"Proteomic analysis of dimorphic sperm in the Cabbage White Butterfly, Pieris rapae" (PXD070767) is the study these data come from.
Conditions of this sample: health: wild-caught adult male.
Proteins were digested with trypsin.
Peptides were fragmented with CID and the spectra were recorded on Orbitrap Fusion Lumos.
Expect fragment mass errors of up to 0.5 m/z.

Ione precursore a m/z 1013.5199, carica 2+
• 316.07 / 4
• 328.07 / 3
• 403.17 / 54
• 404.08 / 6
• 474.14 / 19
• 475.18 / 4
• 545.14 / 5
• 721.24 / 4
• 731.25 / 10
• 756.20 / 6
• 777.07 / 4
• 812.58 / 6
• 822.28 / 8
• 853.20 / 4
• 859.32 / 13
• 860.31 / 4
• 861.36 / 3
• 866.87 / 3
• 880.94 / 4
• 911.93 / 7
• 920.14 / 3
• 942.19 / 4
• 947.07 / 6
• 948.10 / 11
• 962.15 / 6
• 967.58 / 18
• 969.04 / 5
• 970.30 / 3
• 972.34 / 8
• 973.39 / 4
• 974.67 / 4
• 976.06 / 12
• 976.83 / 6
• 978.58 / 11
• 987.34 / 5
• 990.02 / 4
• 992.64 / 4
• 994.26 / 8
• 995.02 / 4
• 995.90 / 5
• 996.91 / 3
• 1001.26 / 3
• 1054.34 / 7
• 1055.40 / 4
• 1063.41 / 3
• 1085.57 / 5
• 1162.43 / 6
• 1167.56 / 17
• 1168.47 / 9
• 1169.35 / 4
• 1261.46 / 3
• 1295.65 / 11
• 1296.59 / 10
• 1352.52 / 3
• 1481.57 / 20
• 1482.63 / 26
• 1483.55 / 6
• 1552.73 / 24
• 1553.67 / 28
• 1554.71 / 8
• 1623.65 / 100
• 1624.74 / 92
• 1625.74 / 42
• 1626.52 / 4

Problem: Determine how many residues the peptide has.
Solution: Residues: 20.

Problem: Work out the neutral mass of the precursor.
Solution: A neutral mass of 2025.025 Da follows from (m/z − 1.00728) × 2.

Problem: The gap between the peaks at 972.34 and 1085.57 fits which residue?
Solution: The match is leucine or isoleucine (L/I): gap 113.23, residue mass 113.08.

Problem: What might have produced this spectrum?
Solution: IAELEAENALLKGEAAPTEG, 0.99

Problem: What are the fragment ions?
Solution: y(4) = 403.17 | y(5) = 474.14 | y(6) = 545.14 | y(8) = 731.25 | y(9) = 859.32 | y(10) = 972.34 | y(11) = 1085.57 | b(7) = 756.20 | b(10) = 1054.34 | b(11) = 1167.56 | b(12) = 1295.65 | b(13) = 1352.52 | b(14) = 1481.57 | b(15) = 1552.73 | b(16) = 1623.65 | b(19)^2 = 976.06 | y(19)-H2O^2 = 948.10 | b(8)-NH3 = 853.20 | y(4) isotope = 404.08 | y(5) isotope = 475.18 | y(9) isotope = 860.31 | y(10) isotope = 973.39 | b(10) isotope = 1055.40 | b(11) isotope = 1168.47 | b(12) isotope = 1296.59 | b(15) isotope = 1553.67 | b(16) isotope = 1624.74

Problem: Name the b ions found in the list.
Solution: b7, b10, b11, b12, b13, b14, b15, b16 and b19.

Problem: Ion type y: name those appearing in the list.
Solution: y4, y5, y6, y8, y9, y10 and y11.